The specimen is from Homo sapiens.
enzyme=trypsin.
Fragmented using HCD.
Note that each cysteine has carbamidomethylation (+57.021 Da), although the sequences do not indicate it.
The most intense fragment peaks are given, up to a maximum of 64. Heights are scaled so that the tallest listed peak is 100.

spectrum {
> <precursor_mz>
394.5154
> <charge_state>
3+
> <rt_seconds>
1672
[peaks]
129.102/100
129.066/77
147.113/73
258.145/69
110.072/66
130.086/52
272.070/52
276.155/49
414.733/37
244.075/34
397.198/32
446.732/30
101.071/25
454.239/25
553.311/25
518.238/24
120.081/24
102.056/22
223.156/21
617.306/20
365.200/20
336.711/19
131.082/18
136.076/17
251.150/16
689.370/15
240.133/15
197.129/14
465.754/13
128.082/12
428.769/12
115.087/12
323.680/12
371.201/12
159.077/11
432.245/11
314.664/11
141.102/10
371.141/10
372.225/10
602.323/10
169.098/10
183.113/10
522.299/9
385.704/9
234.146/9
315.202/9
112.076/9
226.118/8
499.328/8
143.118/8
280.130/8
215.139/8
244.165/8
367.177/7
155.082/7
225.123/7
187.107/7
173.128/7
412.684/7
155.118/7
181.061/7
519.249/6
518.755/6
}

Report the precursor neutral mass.
That works out to 1180.524 Da: (m/z − 1.00728) × 3.

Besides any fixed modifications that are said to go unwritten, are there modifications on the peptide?
Yes (oxidation on M4).

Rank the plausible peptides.
ECVM[Oxidation]RVDEK
How sure: 0.99

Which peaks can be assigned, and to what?
129.102 (y1-18), 147.113 (y1), 258.145 (y2-18), 130.086 (y1-17), 272.070 (b2-18), 276.155 (y2), 414.733 (y7-64(2+)), 397.198 (y6(2+)), 446.732 (y7(2+)), 518.238 (y8-17(2+)), 102.056 (a1), 365.200 (y6-64(2+)), 323.680 (y5(2+)), 371.141 (b3-18)

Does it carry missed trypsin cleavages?
Yes, 1: after R5.

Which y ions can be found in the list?
y1, y2, y5, y6 and y7.